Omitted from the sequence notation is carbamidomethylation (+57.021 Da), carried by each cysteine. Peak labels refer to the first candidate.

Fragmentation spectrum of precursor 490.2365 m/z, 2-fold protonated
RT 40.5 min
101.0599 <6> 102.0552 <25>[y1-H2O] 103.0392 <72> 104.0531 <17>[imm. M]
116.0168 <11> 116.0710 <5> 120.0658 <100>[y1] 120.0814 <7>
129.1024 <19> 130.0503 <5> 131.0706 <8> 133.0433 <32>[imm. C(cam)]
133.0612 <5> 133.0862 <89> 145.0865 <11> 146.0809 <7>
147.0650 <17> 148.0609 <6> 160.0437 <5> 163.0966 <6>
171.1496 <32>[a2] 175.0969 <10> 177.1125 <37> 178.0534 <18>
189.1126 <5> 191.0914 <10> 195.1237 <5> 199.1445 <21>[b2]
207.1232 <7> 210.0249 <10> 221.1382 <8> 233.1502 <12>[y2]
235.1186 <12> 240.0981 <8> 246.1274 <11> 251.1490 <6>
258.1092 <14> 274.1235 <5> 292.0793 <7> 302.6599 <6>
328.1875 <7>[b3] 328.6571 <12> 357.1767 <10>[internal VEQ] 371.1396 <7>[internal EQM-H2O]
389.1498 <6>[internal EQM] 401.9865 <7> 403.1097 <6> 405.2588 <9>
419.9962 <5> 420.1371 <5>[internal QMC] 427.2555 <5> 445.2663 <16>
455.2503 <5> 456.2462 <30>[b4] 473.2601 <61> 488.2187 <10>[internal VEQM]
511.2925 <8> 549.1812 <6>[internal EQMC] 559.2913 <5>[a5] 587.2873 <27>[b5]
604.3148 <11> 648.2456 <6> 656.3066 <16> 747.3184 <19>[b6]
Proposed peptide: VVEQMCIT [0.99]
Modified residues: only the fixed ones | Precursor error: +7.1 ppm | Bonds covered: 6 of 7 | Species: Homo sapiens | Measured neutral mass: 978.458 Da

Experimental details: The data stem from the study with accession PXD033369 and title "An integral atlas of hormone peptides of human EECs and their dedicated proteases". The material is from Homo sapiens. Human ileum-derived organoids with doxycycline-inducible NEUROG3 were differentiated into enteroendocrine cells to study prohormone processing. CRISPR-Cas9 knockouts of hormone-processing proteases (PCSK1, PCSK2, PCSK1/PCSK2, CPE, CPB1 and others) were compared with parental and wild-type sibling clones by peptidomics of intracellular lysates and stimulated secretomes, in technical triplicates. Recorded for this sample: genotype: wild type. The workflow contained no protease digestion step. Recorded on Orbitrap Exploris 480.